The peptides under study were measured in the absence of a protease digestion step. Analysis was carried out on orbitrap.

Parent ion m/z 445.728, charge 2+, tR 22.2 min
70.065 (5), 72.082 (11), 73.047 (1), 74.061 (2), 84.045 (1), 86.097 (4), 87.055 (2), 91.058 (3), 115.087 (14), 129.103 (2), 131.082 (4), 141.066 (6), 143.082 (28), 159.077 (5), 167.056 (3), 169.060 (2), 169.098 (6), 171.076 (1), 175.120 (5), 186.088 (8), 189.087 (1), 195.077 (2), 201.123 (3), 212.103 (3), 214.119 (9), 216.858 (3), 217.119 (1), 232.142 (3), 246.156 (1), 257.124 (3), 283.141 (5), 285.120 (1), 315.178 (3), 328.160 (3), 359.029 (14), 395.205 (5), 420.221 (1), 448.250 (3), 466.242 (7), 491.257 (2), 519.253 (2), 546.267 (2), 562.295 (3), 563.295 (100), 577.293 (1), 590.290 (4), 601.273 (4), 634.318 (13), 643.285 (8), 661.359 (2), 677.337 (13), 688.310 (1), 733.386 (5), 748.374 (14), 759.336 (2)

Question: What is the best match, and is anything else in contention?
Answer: AAANPAYGR
Estimated probability: 0.99

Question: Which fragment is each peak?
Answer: 70.07 imm P; 87.06 imm N; 115.09 a2+; 143.08 b2+; 169.10 int PA; 175.12 y1+; 186.09 int AN; 212.10 int NP; 214.12 b3+; 232.14 y2+; 257.12 int AAN; 283.14 int ANP; 328.16 b4+; 395.21 y3+; 466.24 y4+; 546.27 y5-NH3+; 563.30 y5+; 677.34 y6+; 748.37 y7+